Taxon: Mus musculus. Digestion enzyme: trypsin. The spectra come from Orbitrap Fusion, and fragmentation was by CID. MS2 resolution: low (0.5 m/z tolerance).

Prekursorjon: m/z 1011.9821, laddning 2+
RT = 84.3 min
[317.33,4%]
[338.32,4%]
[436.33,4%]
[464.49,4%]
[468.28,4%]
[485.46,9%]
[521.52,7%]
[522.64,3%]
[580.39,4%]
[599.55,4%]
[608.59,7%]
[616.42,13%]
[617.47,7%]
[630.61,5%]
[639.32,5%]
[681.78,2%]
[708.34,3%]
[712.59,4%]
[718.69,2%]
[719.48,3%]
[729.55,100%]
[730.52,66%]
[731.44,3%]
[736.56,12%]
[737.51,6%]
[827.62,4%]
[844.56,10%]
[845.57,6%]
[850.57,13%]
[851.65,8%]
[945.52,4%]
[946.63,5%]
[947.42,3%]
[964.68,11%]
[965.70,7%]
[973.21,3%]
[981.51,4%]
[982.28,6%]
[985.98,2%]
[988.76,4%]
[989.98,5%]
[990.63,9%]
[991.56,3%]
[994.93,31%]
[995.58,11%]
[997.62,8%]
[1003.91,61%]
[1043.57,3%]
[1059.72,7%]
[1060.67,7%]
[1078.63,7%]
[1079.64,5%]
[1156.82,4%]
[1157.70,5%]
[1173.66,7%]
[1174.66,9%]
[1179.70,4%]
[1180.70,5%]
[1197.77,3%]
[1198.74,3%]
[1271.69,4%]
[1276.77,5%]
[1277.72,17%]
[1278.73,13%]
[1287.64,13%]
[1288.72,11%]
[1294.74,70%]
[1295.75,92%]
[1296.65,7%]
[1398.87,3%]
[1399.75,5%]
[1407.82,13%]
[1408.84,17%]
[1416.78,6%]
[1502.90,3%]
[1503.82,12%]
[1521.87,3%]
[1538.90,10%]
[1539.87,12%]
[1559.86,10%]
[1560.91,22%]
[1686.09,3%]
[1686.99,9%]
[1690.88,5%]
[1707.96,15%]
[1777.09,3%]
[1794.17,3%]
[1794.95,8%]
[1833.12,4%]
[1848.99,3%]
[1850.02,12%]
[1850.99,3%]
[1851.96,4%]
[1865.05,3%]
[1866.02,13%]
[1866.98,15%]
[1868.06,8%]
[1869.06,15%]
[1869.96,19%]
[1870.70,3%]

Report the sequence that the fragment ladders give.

For precursor m/z 1011.9821 and charge 2+: neutral mass 2021.950 Da.

y-ion ladder, read starting at the C-terminus, from H2O plus a proton (19.018):
y2 338.32: +319.30 = perhaps R + Y (order unknown)
y3 485.46: +147.14 = F
y4 616.42: +130.96 = M
y5 729.55: +113.13 = L/I
y6 844.56: +115.01 = D
y7 945.52: +100.96 = T
y8 1059.72: +114.20 = N
y9 1173.66: +113.94 = N
y10 1287.64: +113.98 = N
y12 1502.90: +215.26 = perhaps N + T, or Q + S (order unknown)
y13 1559.86: +56.96 = G
Remaining mass between the last y ion and MH+: 463.10 = perhaps A + Y, or F + S, or H + P, or M(+15.99) + S, after taking off the terminal +229.16 (order unknown)

b series, reading in from the N-terminus, initial value a proton (1.007):
b1 317.33: +316.32 = S with the terminal +229.16
b2 464.49: +147.16 = F
b3 521.52: +57.03 = G
b4 608.59: +87.07 = S
b5 736.56: +127.97 = Q
b6 850.57: +114.01 = N
b7 964.68: +114.11 = N
b8 1078.63: +113.95 = N
b9 1179.70: +101.07 = T
b10 1294.74: +115.04 = D
b11 1407.82: +113.08 = L/I
b12 1538.90: +131.08 = M
b14 1848.99: +310.09 = perhaps F + Y, or M(+15.99) + Y (order unknown)
Delta mass, final b ion to full peptide (MH+ minus water): 155.96 = R

b 1848.99 plus y 338.32 differs from the neutral mass plus two protons by 163.35 = Y

Answer: the peptide is [TMT6plex]-SFGSQNNNTDIMFYR, with calculated mass 2021.947 Da. The masses do not tell L from I, so that choice is not read from the ladders.

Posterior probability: 99%
Peak labels: y2 (338.32); y3 (485.46); y4 (616.42); y5 (729.55); y6 (844.56); y7 (945.52); y8 (1059.72); y9 (1173.66); y10 (1287.64); y12 (1502.90); y13 (1559.86); b1 (317.33); b2 (464.49); b3 (521.52); b4 (608.59); b5 (736.56); b6 (850.57); b7 (964.68); b8 (1078.63); b9 (1179.70); b10 (1294.74); b11 (1407.82); b12 (1538.90); b14 (1848.99); y3-NH3 (468.28); b5-NH3 (719.48); b7-H2O (946.63); b8-H2O (1060.67); b10-H2O (1276.77); b10-NH3 (1277.72); b12-NH3 (1521.87); a2 (436.33); a4 (580.39); b3 isotope (522.64); y4 isotope (617.47); b5 isotope (737.51); y6 isotope (845.57); b6 isotope (851.65); b7 isotope (965.70); b8 isotope (1079.64); b10-NH3 isotope (1278.73); y10 isotope (1288.72)